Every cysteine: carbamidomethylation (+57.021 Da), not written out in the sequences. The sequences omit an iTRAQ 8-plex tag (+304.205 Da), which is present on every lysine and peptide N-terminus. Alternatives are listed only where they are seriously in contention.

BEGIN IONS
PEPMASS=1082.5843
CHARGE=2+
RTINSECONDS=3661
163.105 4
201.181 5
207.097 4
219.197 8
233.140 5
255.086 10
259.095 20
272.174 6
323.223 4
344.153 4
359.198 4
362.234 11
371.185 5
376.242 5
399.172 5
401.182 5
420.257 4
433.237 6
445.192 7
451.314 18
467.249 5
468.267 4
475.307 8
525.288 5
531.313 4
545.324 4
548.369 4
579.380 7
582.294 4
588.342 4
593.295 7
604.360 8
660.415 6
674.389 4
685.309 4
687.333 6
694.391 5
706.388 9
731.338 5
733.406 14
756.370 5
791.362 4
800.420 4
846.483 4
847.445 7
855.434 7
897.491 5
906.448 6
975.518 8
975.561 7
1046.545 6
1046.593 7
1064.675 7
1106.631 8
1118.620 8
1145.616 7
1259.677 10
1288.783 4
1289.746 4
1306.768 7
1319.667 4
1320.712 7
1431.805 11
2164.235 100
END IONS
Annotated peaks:
y2: 272.174
y5: 593.295
y6: 706.388
y8: 906.448
y10: 1118.620
y13: 1431.805
b1: 362.234
b2: 475.307
b3: 604.360
b4: 733.406
b5: 846.483
b6: 975.518
b7: 1046.545
b8: 1145.616
ID: GLEELEAVLAELGYTPR (prob. 0.99)
Elemental formula: C90[13C]7H158N23[15N]O31
Monoisotopic mass: 2163.1730 Da
Explained intensity: 22%
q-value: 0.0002
Source protein: Uncharacterized protein (Ahy_A10g047953, A0A445B3X4)
Protein positions: 196-212
Stretches of unproven order: A10-E11, G13-T15, P16-R17

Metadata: Organism(s): Arachis hypogaea. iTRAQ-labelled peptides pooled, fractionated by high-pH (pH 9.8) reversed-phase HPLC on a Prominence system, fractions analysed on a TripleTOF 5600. Recorded for this sample: run type: fraction series; material: shell; extract: high-pH reversed-phase peptide fraction; itraq channels: mixed treatment conditions. For digestion, trypsin was used. These spectra were measured on TripleTOF 5600.